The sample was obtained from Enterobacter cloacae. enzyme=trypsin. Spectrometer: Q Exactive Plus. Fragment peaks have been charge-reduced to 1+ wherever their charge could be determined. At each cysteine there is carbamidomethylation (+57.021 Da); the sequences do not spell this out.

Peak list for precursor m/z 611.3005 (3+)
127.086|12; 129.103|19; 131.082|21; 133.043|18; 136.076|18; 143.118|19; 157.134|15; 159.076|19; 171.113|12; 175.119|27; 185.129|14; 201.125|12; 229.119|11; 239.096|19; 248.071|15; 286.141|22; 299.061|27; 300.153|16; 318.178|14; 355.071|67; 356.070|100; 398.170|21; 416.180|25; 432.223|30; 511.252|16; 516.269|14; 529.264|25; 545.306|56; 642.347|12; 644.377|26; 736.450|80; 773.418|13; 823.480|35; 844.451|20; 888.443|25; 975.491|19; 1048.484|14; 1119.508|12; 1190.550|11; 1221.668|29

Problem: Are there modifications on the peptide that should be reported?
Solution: Yes. Mods: deamidation on N4.

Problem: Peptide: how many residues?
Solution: Length: 18 residues.

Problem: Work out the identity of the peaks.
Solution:
| m/z | ion |
|---|---|
| 545.306 | y5 |
| 432.223 | y4 |
| 644.377 | y6 |
| 529.264 | b6 |
| 888.443 | y8 |
| 416.180 | b5 |
| 398.170 | b5-H2O |
| 131.082 | a2 |
| 159.076 | b2 |
| 129.103 | y1-H2O |
| 133.043 | imm C(cam) |
| 511.252 | b6-H2O |
| 300.153 | N[Deamidated]AI internal |
| 318.178 | y3 |
| 1048.484 | y9 |
| 773.418 | y7 |
| 1119.508 | y10 |
| 642.347 | b7 |
| 1190.550 | y11 |

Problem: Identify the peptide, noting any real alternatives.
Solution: SAAN[Deamidated]AIIAACDEVLNNGK (prob. 0.95)

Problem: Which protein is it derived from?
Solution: Aspartate ammonia-lyase (TUM16652_04680, A0ABD0BP20), residues 71 to 88; it is shared, with other genes numbering 2.

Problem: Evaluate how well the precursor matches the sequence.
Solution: That is an error of +0.8 ppm, since the calculated m/z is 611.3000.

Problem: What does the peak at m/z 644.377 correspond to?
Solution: m/z 644.377 represents y6, namely the last 6 residues (VLNNGK), charge 1+.

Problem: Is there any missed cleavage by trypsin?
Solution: No site was missed.